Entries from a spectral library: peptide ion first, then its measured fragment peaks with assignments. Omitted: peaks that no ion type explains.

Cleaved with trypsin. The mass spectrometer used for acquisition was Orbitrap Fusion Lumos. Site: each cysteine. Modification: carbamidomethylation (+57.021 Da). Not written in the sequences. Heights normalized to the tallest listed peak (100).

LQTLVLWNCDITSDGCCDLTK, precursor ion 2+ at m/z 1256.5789
<pre>
159.091; I=15 = imm(W)
185.164; I=12 = int(LV-CO)
187.144; I=16 = int(TL-CO)
212.103; I=17 = int(QT-H2O)
213.159; I=12 = int(LV)
215.138; I=33 = int(TL)
225.124; I=12 = b(2)-NH3
230.113; I=18 = int(QT)
242.149; I=59 = b(2)
248.161; I=13 = y(2)
296.196; I=11 = int(TLV-H2O)
314.205; I=34 = int(TLV)
325.184; I=54 = b(3)-H2O
343.197; I=68 = b(3)
361.245; I=11 = y(3)
389.148; I=12 = int(CDI)
427.293; I=20 = int(TLVL)
438.272; I=29 = b(4)-H2O
442.266; I=13 = int(QTLV)
456.279; I=17 = b(4)
476.276; I=11 = y(4)
537.341; I=20 = b(5)-H2O
555.350; I=14 = b(5)
636.297; I=16 = y(5)
853.349; I=100 = y(7)
968.383; I=40 = y(8)
1055.412; I=43 = y(9)
1156.467; I=51 = y(10)
1269.537; I=12 = y(11)
</pre>
ID confidence: high

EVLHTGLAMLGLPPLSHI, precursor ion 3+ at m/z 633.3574
<pre>
104.052; I=5 = imm(M)
110.071; I=4 = imm(H)
201.123; I=3 = a(2)
211.108; I=3 = b(2)-H2O
225.098; I=3 = int(SH)
269.159; I=5 = y(2)
308.198; I=3 = int(LPP)
356.192; I=3 = y(3)
532.287; I=5 = int(PPLSH)
566.327; I=16 = y(5)
637.329; I=3 = b(6)
645.368; I=5 = y(6)-H2O
663.381; I=100 = y(6)
732.399; I=3 = b(7)-H2O
750.417; I=8 = b(7)
803.438; I=4 = b(8)-H2O
821.448; I=18 = b(8)
833.487; I=6 = y(8)
934.481; I=5 = b(9)-H2O
952.490; I=24 = b(9)
1122.596; I=21 = b(11)
</pre>
ID confidence: high

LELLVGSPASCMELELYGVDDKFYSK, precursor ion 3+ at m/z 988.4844
<pre>
129.102; I=8 = y(1)-H2O
169.097; I=7 = int(PA)
185.165; I=8 = int(LV-CO)
199.180; I=11 = int(LL-CO)
213.159; I=7 = int(LV)
215.139; I=30 = a(2)
227.175; I=13 = int(LL)
234.144; I=10 = y(2)
243.134; I=100 = b(2)
256.129; I=8 = int(SPA)
338.206; I=6 = b(3)-H2O
356.218; I=76 = b(3)
397.209; I=14 = y(3)
416.161; I=6 = int(PASC)
441.307; I=8 = a(4)
455.289; I=9 = int(ELLV)
469.300; I=13 = b(4)
544.277; I=16 = y(4)
672.374; I=16 = y(5)
676.244; I=15 = int(PASCME)
787.400; I=17 = y(6)
902.422; I=16 = y(7)
1001.494; I=6 = y(8)
1058.511; I=39 = y(9)
1221.574; I=34 = y(10)
1334.654; I=20 = y(11)
1445.683; I=5 = y(12)-H2O
1463.704; I=17 = y(12)
2396.089; I=8 = y(21)
</pre>
ID confidence: high

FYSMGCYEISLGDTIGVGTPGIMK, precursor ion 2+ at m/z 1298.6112
<pre>
120.081; I=7 = imm(F)
133.043; I=4 = imm(C(cam))
136.076; I=11 = imm(Y)
155.081; I=6 = int(PG)
218.059; I=6 = int(GC)
268.165; I=19 = int(PGI)
278.153; I=15 = y(2)
283.144; I=16 = a(2)
293.111; I=9 = int(YE)
311.140; I=16 = b(2)
349.098; I=6 = int(MGC)
380.160; I=13 = b(3)-H2O
391.236; I=3 = y(3)
398.169; I=13 = b(3)
399.206; I=6 = int(PGIM)
448.259; I=5 = y(4)
453.142; I=8 = int(CYE)
510.166; I=6 = int(GCYE)
545.310; I=100 = y(5)
646.357; I=12 = y(6)
685.370; I=9 = y(7)-H2O
703.380; I=36 = y(7)
841.459; I=4 = y(9)-H2O
859.470; I=32 = y(9)
1073.604; I=12 = y(11)
1227.634; I=4 = y(13)-H2O
1245.648; I=20 = y(13)
1358.736; I=5 = y(14)
1445.778; I=6 = y(15)
</pre>
ID confidence: high